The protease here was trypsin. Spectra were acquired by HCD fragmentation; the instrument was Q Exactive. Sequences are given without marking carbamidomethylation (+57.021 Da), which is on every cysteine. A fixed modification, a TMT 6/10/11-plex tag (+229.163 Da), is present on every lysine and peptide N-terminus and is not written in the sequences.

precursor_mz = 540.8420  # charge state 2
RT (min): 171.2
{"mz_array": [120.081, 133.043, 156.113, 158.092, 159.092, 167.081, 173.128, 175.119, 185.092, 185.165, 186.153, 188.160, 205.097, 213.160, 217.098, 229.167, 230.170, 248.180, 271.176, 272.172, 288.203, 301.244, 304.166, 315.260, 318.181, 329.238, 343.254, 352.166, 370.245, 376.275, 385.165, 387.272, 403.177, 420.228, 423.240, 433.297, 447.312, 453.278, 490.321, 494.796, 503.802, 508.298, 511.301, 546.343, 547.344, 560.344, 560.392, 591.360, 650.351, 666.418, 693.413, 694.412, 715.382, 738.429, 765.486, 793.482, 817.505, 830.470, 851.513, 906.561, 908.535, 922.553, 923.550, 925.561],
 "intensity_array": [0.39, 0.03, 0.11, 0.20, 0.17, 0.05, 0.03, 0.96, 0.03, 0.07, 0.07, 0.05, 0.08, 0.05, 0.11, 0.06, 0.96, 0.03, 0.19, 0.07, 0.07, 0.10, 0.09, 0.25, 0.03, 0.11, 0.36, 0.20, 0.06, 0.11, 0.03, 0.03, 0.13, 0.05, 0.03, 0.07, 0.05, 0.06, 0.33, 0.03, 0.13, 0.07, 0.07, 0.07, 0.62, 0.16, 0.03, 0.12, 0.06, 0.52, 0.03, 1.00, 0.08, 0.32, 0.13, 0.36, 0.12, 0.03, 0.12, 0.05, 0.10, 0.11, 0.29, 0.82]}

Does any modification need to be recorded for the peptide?
Nope.

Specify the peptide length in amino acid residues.
7 residues.

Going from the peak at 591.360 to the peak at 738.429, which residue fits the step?
The residue mass of phenylalanine (F) is 147.068, which matches the gap of 147.069.

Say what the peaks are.
y1+ +R 175.119, y2+ +L 288.203, y3+ +V 387.272, y5+ +GF 591.360, y6+ +F 738.429, b1+ +L 343.254, b2+ +F 490.321, b3+ +G 547.344, b4+ +F 694.412, b5+ +V 793.482, b6+ +L 906.561, y1-NH3+ 158.092, y2-NH3+ 271.176, y3-NH3+ 370.245, a1+ 315.260, a4+ 666.418, a5+ 765.486, int VL-CO 185.165, int FG 205.097, int VL 213.160, int GFV 304.166, int FGF 352.166, imm(F) 120.081, whole tag 230.170

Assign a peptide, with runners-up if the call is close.
LFGFVLR [99%]

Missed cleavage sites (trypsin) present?
No site was missed.

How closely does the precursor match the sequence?
The m/z calculates to 540.8420, so the error is 0.0 ppm.

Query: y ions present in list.
y1, y2, y3, y5 and y6.